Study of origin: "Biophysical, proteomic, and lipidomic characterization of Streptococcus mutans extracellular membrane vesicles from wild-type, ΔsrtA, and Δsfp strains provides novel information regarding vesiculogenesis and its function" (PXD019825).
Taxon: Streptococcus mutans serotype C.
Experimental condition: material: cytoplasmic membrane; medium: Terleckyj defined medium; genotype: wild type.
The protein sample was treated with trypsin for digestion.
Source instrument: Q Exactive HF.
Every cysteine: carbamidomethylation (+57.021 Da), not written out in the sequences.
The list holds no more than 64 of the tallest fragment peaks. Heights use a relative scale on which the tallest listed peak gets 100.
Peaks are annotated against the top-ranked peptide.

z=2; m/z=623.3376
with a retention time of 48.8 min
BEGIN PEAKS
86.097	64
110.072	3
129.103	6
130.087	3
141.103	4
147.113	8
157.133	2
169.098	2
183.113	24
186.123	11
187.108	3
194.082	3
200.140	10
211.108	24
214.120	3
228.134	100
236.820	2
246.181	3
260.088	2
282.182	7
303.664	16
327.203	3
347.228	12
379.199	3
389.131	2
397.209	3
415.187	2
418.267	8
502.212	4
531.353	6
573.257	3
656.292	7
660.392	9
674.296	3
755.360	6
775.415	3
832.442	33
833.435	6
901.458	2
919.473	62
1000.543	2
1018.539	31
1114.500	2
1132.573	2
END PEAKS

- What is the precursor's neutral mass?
  In daltons, 1244.661, from (m/z − 1.00728) × 2.

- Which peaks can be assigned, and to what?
  147.113 y(1), 246.181 y(2), 347.228 y(3), 418.267 y(4), 531.353 y(5), 660.392 y(6), 775.415 y(7), 832.442 y(8), 919.473 y(9), 1018.539 y(10), 1132.573 y(11), 228.134 b(2), 327.203 b(3), 129.103 y(1)-H2O, 130.087 y(1)-NH3, 901.458 y(9)-H2O, 1000.543 y(10)-H2O, 211.108 b(2)-NH3, 397.209 b(4)-NH3, 200.140 a(2), 169.098 internal VS-H2O, 186.123 internal NV-CO, 187.108 internal VS, 214.120 internal NV, 260.088 internal SGD, 389.131 internal SGDE, 86.097 Imm-L/I

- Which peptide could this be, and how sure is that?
  LNVSGDELATVK
Match probability: 0.99